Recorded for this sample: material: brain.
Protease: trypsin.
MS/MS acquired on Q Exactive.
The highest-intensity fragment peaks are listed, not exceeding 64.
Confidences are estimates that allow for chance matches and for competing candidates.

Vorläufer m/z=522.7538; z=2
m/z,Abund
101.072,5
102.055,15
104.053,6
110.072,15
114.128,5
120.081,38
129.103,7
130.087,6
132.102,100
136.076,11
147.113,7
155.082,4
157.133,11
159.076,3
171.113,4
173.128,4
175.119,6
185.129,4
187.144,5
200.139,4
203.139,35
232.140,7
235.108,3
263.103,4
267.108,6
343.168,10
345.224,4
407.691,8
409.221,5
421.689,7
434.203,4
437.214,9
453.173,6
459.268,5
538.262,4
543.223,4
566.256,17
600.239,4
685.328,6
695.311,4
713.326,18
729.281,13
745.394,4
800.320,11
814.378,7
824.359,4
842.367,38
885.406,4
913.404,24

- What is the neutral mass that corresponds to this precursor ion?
  (m/z − 1.00728) × 2 = 1043.493 Da.

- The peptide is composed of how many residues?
  Peptide length = 9 residues.

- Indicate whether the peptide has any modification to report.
  The answer is no.

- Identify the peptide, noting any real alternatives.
  1. LGEHEFEAL, probability 99%

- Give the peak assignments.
  y1 132.102
y2 203.139
b2 171.113
b4 437.214
b5 566.256
b6 713.326
b7 842.367
b7++ 421.689
b8 913.404
y2-H2O 185.129
b6-H2O 695.311
b7-H2O 824.359
a4 409.221
a5 538.262
a6 685.328
a7 814.378
a8 885.406
int EH 267.108
int GEHE 453.173
int EHEF 543.223
E immonium 102.055
H immonium 110.072
F immonium 120.081